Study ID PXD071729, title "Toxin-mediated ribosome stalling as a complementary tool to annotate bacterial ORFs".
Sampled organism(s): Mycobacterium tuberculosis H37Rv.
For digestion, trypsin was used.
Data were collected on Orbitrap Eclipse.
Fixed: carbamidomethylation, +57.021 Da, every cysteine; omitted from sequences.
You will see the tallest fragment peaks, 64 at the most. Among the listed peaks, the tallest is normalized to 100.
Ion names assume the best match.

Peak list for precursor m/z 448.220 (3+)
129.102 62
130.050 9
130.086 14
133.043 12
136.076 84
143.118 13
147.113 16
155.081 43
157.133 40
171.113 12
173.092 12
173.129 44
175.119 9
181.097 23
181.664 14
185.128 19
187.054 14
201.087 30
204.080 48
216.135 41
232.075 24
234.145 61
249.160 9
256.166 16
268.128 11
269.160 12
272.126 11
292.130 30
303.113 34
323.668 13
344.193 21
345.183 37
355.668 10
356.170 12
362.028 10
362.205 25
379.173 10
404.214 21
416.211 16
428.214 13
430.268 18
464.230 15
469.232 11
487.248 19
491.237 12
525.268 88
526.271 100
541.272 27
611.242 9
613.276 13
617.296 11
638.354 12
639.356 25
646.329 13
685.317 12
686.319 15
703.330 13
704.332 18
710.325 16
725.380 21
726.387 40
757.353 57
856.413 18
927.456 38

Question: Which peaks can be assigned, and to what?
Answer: {"y1-H2O": 129.102, "y1-NH3": 130.086, "a1": 133.043, "y1": 147.113, "a2": 204.080, "b2": 232.075, "internal AAI": 256.166, "b3": 303.113, "y7²⁺": 379.173, "y4": 404.214, "y9²⁺": 464.230, "y5": 541.272, "y7": 757.353, "y8": 856.413, "y9": 927.456}

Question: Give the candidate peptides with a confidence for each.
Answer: CAAIAVSEHGAEK - confident
Probable second peptide in the scan: SKAEAESLYQSK, charge 3, m/z 447.56; its peaks: b2 216.135, y2 234.145, y3 362.205, b4 416.211, b5 487.248, y4 525.268, y5 638.354, b7 703.330, y6 725.380